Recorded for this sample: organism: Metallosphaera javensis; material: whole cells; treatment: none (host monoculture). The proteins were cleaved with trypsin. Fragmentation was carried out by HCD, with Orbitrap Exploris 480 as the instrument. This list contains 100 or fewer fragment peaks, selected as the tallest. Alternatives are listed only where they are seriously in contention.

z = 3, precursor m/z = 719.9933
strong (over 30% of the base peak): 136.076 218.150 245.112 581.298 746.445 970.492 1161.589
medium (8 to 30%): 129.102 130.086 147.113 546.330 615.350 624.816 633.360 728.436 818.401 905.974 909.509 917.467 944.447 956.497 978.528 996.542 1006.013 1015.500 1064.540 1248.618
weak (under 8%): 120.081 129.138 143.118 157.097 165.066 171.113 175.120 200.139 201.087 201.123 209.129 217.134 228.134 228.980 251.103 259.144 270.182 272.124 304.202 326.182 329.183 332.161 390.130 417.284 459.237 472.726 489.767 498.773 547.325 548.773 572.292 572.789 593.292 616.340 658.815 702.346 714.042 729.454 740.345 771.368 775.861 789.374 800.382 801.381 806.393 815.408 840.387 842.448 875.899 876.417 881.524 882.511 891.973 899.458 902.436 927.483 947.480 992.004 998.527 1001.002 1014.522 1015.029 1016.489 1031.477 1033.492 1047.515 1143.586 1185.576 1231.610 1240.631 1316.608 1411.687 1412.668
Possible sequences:
1. KGIREDLDEEMYAEAYPE	90%
PTMs: none
Explained intensity: 22%
Stretches of unproven order: K1-D8, P17-E18
Ions assigned: 245.11 is y2 | 927.48 is b8 | 1185.58 is b10 | 593.29 is b10^2 | 1316.61 is b11 | 658.82 is b11^2 | 740.35 is b12^2 | 775.86 is b13^2 | 840.39 is b14^2 | 875.90 is b15^2 | 272.12 is internal AEA | 332.16 is internal AYP | 136.08 is immonium Y